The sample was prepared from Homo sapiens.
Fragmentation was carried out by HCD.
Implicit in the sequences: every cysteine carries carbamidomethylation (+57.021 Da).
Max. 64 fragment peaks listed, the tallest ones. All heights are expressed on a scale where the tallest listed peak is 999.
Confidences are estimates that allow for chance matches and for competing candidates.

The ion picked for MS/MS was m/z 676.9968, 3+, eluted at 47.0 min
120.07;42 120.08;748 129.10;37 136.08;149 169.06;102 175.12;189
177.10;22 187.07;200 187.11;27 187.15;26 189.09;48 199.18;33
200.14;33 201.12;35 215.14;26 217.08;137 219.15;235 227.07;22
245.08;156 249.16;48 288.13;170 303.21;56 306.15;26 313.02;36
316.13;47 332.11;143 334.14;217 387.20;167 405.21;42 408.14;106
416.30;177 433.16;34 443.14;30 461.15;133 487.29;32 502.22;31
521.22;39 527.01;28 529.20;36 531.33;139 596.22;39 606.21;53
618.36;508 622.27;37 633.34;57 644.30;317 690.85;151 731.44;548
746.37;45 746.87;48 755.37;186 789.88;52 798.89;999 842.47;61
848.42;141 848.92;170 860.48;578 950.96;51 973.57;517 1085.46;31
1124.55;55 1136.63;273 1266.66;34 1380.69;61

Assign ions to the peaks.
175.12,y1
303.21,y2
416.30,y3
531.33,y4
618.36,y5
731.44,y6
860.48,y7
973.57,y8
487.29,y8 2+
1136.63,y9
633.34,y10 2+
690.85,y11 2+
755.37,y12 2+
798.89,y13 2+
848.42,y14 2+
187.07,b2
334.14,b3
200.14,y3-NH3 2+
842.47,y7-H2O
746.37,y12-H2O 2+
789.88,y13-H2O 2+
169.06,b2-H2O
316.13,b3-H2O
502.22,b5-H2O
306.15,a3
187.11,internal-VS
189.09,internal-SE-CO
201.12,internal-IS
217.08,internal-SE
227.07,internal-ED-H2O
245.08,internal-ED
332.11,internal-SED
408.14,internal-DEY
461.15,internal-SEDE
521.22,internal-DEYL
120.08,imm. F
136.08,imm. Y
746.87,y12-H2O 2+ isotope
848.92,y14 2+ isotope

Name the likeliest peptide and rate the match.
Q(+0.98)GFVSEDEYLEISDIKR (firm)

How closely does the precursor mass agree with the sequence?
Expected m/z 676.9969; deviation -0.1 ppm.

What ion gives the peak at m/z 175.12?
The ion y1 accounts for m/z 175.12: the last residue (R), charge 1+.

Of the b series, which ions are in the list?
b2 and b3.

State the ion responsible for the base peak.
m/z 798.89 is labelled y13 2+, which refers to the last 13 residues (SEDEYLEISDIKR), charge 2+.